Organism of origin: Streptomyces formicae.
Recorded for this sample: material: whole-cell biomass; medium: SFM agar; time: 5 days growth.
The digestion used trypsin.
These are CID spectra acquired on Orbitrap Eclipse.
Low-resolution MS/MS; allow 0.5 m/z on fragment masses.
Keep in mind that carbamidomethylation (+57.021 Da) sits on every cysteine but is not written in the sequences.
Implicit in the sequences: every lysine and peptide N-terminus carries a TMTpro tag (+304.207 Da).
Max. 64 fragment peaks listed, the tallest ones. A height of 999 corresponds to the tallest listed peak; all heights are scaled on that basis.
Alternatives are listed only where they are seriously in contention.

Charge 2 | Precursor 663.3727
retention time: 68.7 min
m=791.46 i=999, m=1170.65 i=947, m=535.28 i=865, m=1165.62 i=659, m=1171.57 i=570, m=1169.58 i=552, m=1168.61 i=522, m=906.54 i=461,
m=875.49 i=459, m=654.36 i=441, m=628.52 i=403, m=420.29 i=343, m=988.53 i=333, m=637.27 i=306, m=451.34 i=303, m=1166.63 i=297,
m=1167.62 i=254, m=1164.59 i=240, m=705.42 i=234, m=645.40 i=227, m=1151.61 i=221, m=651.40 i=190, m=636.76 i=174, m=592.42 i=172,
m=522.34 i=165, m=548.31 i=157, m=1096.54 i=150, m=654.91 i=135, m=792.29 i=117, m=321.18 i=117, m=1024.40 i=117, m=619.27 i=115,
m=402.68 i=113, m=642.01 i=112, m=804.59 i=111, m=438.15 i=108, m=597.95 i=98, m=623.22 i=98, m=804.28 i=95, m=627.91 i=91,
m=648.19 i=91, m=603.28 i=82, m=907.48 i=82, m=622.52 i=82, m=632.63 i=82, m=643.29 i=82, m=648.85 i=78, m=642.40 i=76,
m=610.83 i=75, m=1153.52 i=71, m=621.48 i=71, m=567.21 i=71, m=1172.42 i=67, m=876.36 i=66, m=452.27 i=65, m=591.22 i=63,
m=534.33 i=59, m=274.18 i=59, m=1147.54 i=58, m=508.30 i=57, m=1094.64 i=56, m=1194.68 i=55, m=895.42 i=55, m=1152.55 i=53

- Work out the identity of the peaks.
  y7 791.46, b2 535.28, y8 906.54, b6 875.49, precursor-H2O 2+ 654.36, b1 420.29, b7 988.53, y3 451.34, b4 705.42, b8 1151.61, b3 592.42, y4 522.34, y7 isotope 792.29, y2-NH3 321.18, b5 804.59, y8 isotope 907.48, y5 621.48, b6 isotope 876.36, y3 isotope 452.27, b8 isotope 1152.55

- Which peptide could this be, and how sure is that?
  DDGLVAIYR
Match probability: 99%